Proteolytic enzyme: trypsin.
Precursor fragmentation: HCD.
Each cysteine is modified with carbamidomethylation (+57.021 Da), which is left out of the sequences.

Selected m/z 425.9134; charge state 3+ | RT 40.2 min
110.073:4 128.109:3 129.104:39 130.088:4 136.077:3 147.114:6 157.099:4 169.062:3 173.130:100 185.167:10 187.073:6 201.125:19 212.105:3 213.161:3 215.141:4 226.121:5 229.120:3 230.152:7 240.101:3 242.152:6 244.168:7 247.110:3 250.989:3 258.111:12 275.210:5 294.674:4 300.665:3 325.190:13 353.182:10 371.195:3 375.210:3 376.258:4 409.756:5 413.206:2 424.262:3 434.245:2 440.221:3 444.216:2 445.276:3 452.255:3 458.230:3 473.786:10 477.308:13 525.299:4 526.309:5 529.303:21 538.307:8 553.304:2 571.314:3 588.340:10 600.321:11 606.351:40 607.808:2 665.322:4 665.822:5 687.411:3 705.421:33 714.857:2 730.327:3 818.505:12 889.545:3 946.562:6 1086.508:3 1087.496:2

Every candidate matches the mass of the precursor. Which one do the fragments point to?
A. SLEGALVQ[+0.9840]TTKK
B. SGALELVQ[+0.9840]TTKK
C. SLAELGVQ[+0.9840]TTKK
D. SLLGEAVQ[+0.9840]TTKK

Final answer: A, SLEGALVQ[+0.9840]TTKK.

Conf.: high
Peak labels: y1 +K = 147.11, y2 +K = 275.21, y3 +T = 376.26, y4 +T = 477.31, y5 +Q[+0.9840] = 606.35, y6 +V = 705.42, y7 +L = 818.51, y7^2 = 409.76, y8 +A = 889.55, y8^2 = 445.28, y9 +G = 946.56, y9^2 = 473.79, y10^2 +E = 538.31, b2 +SL = 201.13, b5 +EGA = 458.23, b6 +L = 571.31, y1-18 = 129.10, y1-17 = 130.09, y4-18^2 = 230.15, y5-18 = 588.34, y5-18^2 = 294.67, y6-18 = 687.41, y10-18^2 = 529.30, b5-18 = 440.22, b6-18 = 553.30, a2 = 173.13, internal EG-18 = 169.06, internal LV-28 = 185.17, internal EG = 187.07, internal LV = 213.16, internal VQ[+0.9840] = 229.12, internal EGA-18 = 240.10, internal GAL = 242.15, internal EGA = 258.11, internal LEGA = 371.20